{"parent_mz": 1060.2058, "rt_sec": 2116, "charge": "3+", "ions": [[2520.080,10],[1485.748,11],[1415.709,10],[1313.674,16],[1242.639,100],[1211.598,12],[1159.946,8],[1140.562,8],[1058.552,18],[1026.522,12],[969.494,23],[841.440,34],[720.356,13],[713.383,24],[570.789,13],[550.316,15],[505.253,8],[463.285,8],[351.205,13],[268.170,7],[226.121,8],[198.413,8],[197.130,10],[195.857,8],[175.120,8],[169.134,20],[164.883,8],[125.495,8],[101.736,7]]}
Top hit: (tmtpro)-ASSYQQGGGATANPVATAPSPQLSSEIER - 99%
Modifications: a TMTpro tag on the N-terminus
Elemental formula: C128[13C]7H217N37[15N]2O49
Mass error: +2.9 ppm
Intensity explained: 76%
Bond coverage: 14 of 28
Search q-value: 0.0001
Protein match: E3 ubiquitin-protein ligase CBL (Cbl, P22682)
Position in protein: 842-870
Observed mass: 3177.596 Da
Residues whose order the peaks leave open: A1-S2, T11-V15, A16-T17, P19-S20, P21-L23, S24-E28
Labelled peaks: 175.120 -> y1+, 720.356 -> y6+, 1058.552 -> y9+, 1242.639 -> y11+, 1313.674 -> y12+, 1485.748 -> y14+, 463.285 -> b2+, 550.316 -> b3+, 713.383 -> b4+, 841.440 -> b5+, 969.494 -> b6+, 1026.522 -> b7+, 1140.562 -> b9+, 1211.598 -> b10+, 169.134 -> internal-PV-CO, 197.130 -> internal-PV, 226.121 -> internal-PQ

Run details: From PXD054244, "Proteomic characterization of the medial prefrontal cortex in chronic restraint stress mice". The sample comes from Mus musculus. The sample: material: medial prefrontal cortex. Cleaved with trypsin. Spectra from Orbitrap Fusion Lumos.